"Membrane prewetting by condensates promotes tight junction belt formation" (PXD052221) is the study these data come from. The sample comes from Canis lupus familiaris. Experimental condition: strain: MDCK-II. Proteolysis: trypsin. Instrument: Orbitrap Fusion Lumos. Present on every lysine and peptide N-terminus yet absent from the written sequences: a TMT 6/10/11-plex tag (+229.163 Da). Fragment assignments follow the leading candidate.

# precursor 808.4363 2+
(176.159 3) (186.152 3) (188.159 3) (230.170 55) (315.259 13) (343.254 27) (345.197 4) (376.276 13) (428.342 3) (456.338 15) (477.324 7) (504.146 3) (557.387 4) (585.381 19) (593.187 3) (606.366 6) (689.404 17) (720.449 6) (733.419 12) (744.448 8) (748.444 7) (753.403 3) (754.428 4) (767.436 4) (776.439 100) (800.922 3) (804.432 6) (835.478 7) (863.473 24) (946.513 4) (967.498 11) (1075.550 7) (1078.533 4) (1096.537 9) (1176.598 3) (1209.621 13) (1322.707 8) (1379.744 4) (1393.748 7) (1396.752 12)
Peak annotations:
- y1 +K, 376.276
- y2 +T, 477.324
- y3 +E, 606.366
- y4 +M(+15.99), 753.403
- b1 +L, 343.254
- b2 +L, 456.338
- b3 +E, 585.381
- b4 +Y, 748.444
- b5 +D, 863.473
- y4-CH4SO, 689.404
- y5-CH4SO, 804.432
- y6-CH4SO, 967.498
- y7-CH4SO, 1096.537
- y8-CH4SO, 1209.621
- b6-CH4SO, 946.513
- b7-CH4SO, 1075.550
- b8-CH4SO, 1176.598
- a1, 315.259
- a2, 428.342
- a3, 557.387
- a4, 720.449
- a5, 835.478
- prec-CH4SO^2+, 776.439
- intact tag, 230.170
Likeliest peptide: LLEYDM(+15.99)ETK 99%
Mods: oxidation on M6; Calculated monoisotopic mass: 1614.8581 Da; Error: -0.0 ppm; Intensity explained: 82%; Bonds covered: 8 of 8; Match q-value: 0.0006; Protein: Adipocyte plasma membrane-associated protein (APMAP, A0A8I3QPI6); Protein positions: 260-268; Protein's organism: Canis lupus; Precursor neutral mass: 1614.858 Da